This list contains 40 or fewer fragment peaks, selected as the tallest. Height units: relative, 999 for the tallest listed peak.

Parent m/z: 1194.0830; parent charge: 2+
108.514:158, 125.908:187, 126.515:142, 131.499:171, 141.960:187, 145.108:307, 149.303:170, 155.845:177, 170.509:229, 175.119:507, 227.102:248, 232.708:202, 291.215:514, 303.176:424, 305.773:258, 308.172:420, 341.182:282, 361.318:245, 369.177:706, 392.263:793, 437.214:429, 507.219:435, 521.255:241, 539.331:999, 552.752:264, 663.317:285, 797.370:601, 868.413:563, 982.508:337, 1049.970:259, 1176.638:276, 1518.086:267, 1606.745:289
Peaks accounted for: 175.119 (y1 +R), 303.176 (y2 +Q), 797.370 (y6), 868.413 (y7 +A), 308.172 (b1 +(itraq4)-Y), 437.214 (b2 +E), 663.317 (b4 +PE), 145.108 (whole tag)
Interpretation: (itraq4)-YEPETNQWTLIAPMHEQR
How sure: 0.90
PTMs: an iTRAQ 4-plex tag on the N-terminus; Chemical formula: C103[13C]3H159N28[15N]O32S; Intensity explained: 31%; Bond coverage: 7 of 17; Organism: Mus musculus; Order not fixed by the main ion series: P3-E4, T5-I11, P13-E16

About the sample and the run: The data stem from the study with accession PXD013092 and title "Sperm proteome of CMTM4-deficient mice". Sample origin: Mus musculus. Pooled sperm proteins reduced with DTT, alkylated with iodoacetamide, trypsin digested overnight, iTRAQ labelled; analysed on a Q Exactive. Experimental condition: material: sperm; itraq mix: Cmtm4 knockout and wild type. The sample was digested using trypsin. Tandem mass spectra were obtained on Q Exactive.